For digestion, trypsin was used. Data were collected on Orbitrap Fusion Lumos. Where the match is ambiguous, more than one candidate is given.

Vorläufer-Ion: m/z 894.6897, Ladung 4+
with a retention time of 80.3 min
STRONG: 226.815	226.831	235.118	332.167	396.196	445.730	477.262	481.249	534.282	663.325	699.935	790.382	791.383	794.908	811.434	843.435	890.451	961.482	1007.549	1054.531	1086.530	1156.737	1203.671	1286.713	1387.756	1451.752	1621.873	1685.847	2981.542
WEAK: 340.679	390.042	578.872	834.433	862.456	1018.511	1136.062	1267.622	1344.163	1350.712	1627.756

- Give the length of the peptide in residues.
  Peptide length = 31 residues.

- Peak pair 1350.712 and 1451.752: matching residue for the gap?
  Difference 101.040, in line with threonine (T) (residue mass 101.048).

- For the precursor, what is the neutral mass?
  3574.730 Da [(m/z − 1.00728) × 4].

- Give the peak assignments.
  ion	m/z
y9	1007.55
y11 +PV	1203.67
y12 +M(+15.99)	1350.71
y13 +T	1451.75
y14 2+ +H	794.91
y15 2+ +P	843.44
y19 2+	1086.53
y20 2+ +V	1136.06
b2 +(+304.21)-GD	477.26
b3 +G	534.28
b4 +E	663.33
b5 +Q	791.38
b6 +V	890.45
b7 +A	961.48
b8 +G	1018.51
y12-CH4SO	1286.71
y13-CH4SO	1387.76
y15-CH4SO	1621.87
y15-CH4SO 2+	811.43
y15-H2O 2+	834.43
y19-CH4SO 2+	1054.53
a6	862.46
int. PH	235.12

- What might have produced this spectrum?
  (+304.21)-GDGEQVAGGETVANWDPHTM(+15.99)PVITEVSGFVR
Reliability: 0.99
Not ruled out: n/a

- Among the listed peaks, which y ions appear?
  y9, y11, y12, y13, y14, y15, y19 and y20.

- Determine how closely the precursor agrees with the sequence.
  With a calculated m/z of 894.6904, the error comes to -0.7 ppm.

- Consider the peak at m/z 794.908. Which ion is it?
  mz=794.908; ion=y14 2+; description=the last 14 residues (HTMPVITEVSGFVR), charge 2+